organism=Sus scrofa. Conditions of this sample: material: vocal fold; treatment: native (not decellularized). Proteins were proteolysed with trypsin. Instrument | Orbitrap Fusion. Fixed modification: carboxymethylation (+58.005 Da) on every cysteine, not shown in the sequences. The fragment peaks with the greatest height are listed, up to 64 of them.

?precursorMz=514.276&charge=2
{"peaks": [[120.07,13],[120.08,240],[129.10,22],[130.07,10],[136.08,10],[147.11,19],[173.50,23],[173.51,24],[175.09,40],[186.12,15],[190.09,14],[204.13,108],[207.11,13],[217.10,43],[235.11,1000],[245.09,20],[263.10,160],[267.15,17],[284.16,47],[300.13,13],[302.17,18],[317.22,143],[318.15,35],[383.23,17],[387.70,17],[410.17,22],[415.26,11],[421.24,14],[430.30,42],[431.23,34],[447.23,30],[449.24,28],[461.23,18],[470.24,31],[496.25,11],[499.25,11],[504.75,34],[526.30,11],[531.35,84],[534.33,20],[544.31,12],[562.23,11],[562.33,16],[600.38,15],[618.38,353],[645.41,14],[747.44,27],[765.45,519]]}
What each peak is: 147.11 -> y1; 204.13 -> y2; 317.22 -> y3; 430.30 -> y4; 531.35 -> y5; 618.38 -> y6; 765.45 -> y7; 383.23 -> y7²⁺; 263.10 -> b2; 410.17 -> b3; 129.10 -> y1-H2O; 186.12 -> y2-H2O; 747.44 -> y7-H2O; 245.09 -> b2-H2O; 235.11 -> a2; 284.16 -> int(STI-H2O); 302.17 -> int(STI); 415.26 -> int(STIL); 449.24 -> int(FSTI); 120.08 -> Imm-F
Putative peptide: DFFSTILGK - 99%
Formula: C49H74N10O14
Calculated mass: 1026.5386 Da
Matched intensity: 84%
Cleavages seen: 7 of 8
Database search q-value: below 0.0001
Order not shown by the fragments: D1-F2